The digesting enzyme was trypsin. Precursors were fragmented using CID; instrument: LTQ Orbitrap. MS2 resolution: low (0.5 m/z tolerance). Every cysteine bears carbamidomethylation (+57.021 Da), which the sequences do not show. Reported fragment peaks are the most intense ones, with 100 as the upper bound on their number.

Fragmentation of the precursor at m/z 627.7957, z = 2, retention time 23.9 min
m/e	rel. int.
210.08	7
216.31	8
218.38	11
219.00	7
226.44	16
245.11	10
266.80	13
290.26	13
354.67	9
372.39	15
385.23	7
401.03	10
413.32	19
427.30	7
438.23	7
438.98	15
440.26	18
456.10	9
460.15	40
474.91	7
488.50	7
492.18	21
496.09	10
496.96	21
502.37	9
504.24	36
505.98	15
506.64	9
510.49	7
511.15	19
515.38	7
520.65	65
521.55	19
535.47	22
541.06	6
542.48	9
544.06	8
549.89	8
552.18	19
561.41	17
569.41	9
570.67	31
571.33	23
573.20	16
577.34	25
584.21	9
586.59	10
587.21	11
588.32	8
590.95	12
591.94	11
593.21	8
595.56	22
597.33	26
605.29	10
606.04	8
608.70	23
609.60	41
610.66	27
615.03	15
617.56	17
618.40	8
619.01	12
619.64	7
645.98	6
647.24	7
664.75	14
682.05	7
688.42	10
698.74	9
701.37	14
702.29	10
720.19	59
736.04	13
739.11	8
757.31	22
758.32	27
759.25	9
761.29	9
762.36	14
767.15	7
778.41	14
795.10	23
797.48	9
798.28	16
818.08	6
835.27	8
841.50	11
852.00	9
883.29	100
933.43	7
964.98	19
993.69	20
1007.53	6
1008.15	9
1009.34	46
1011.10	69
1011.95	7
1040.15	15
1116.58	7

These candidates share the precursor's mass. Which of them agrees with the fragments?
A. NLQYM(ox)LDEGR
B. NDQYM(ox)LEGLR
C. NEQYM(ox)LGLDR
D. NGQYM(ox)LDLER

Choice C, NEQYM(ox)LGLDR. b and y ions with a match: 2 for A, 3 for B, 14 for C and 3 for D.

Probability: 0.99
Ions assigned:
460.15 y_4
570.67 y_9(2+)
573.20 y_5
682.05 b_5
720.19 y_6
767.15 a_6
795.10 b_6
835.27 b_7-17
883.29 y_7
1011.10 y_8
1011.95 y_8 M+1